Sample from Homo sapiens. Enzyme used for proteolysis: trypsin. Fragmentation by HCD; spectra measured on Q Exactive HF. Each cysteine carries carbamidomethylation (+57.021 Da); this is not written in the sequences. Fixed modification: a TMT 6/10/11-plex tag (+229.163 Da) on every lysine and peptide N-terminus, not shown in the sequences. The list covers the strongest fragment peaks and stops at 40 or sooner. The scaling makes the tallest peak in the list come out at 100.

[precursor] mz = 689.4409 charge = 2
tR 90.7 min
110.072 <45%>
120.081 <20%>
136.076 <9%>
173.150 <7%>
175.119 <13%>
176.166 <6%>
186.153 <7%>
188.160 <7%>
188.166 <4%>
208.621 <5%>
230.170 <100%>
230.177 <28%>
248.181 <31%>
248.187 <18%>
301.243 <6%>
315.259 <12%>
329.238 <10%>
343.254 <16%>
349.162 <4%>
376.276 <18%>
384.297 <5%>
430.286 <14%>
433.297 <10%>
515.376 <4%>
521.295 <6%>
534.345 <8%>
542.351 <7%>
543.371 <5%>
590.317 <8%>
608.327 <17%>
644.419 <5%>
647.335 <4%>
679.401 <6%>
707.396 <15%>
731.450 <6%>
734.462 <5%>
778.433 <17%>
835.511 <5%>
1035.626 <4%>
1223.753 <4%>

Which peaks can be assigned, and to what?
376.28 -> y1 +K | 433.30 -> y2 +G | 534.35 -> y3 +T | 734.46 -> y5 +SL | 835.51 -> y6 +T | 1035.63 -> y8 +SI | 343.25 -> b1 +L | 430.29 -> b2 +S | 543.37 -> b3 +I | 644.42 -> b4 +T | 731.45 -> b5 +S | 315.26 -> a1 | 515.38 -> a3 | 230.17 -> cleaved tag

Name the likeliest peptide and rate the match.
LSITSLTGK
Confidence: very high

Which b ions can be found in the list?
b1, b2, b3, b4 and b5.

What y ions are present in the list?
y1, y2, y3, y5, y6 and y8.